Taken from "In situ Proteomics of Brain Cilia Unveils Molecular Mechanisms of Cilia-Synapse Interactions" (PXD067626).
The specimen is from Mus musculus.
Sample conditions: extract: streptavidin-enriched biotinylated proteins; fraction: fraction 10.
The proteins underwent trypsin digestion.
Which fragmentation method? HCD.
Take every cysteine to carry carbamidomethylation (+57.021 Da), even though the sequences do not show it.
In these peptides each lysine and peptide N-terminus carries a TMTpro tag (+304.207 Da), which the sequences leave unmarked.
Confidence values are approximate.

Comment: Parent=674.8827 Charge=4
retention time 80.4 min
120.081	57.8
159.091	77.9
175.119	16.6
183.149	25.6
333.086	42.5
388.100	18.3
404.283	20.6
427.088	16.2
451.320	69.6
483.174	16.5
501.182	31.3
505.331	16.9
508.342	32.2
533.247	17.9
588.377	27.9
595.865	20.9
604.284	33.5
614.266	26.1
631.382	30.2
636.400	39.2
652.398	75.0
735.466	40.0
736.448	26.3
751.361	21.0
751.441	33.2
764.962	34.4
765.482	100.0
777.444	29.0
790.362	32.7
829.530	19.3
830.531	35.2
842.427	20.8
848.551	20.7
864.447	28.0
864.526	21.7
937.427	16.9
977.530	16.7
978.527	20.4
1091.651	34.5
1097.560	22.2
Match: VTFLCGDAGPLAVGAVIYHK
Reliability: very strong, 99%
Close rivals: -
Theoretical neutral mass: 2695.5017 Da; Error: +0.0 ppm; Intensity explained: 49%; Taxon: Mus musculus; Measured neutral mass: 2695.502 Da; Stretches of unproven order: C5-D7, P10-L11, G14-V16
Identified fragments:
b4: 765.482
b3: 652.398
y1: 451.320
immonium F: 120.081
internal CGD: 333.086
y7: 1091.651
y12++: 764.962
y3: 751.441
y9++: 631.382
y2: 588.377
y11++: 736.448
b7: 1097.560
y4: 864.526
y8++: 595.865
b1: 404.283
b2: 505.331